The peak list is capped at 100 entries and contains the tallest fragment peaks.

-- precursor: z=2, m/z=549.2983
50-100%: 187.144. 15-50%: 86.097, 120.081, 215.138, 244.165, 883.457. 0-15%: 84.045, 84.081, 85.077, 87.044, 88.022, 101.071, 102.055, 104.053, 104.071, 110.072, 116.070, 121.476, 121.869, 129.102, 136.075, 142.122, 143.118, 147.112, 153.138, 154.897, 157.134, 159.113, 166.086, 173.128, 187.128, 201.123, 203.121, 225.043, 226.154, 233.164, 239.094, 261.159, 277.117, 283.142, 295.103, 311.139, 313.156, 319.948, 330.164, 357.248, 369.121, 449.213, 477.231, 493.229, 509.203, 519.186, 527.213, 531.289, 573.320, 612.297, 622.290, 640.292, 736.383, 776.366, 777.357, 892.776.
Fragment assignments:
147.11: y1+ +K
244.17: y2+ +P
357.25: y3+ +I
573.32: y5+ +SE
736.38: y6+ +Y
883.46: y7+ +F
215.14: b2+ +TL
612.30: b5+ +FYS
129.10: y1-H2O+
226.15: y2-H2O+
187.14: a2+
233.16: internal-LF-CO
261.16: internal-LF
283.14: internal-FY-CO
311.14: internal-FY
330.16: internal-SEI
493.23: internal-YSEI
527.21: internal-FYSE
84.05: imm E-H2O
84.08: imm K-NH3
86.10: imm L/I
102.06: imm E
120.08: imm F
136.08: imm Y
Putative peptide: TLFYSEIPK [99%]
Theoretical neutral mass: 1096.5805 Da
Bond coverage: 7 of 8
Species: Homo sapiens

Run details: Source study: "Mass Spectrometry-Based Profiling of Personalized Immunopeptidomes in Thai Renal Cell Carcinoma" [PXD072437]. Biological source: Homo sapiens. Conditions of this sample: material: kidney tumour tissue; clinical group: renal cell carcinoma; extract: HLA class I immunopeptides (W6/32 immunoprecipitation); fraction: 4. No enzymatic digestion preceded the measurement of these peptides. Mass spectrometer: Q Exactive HF.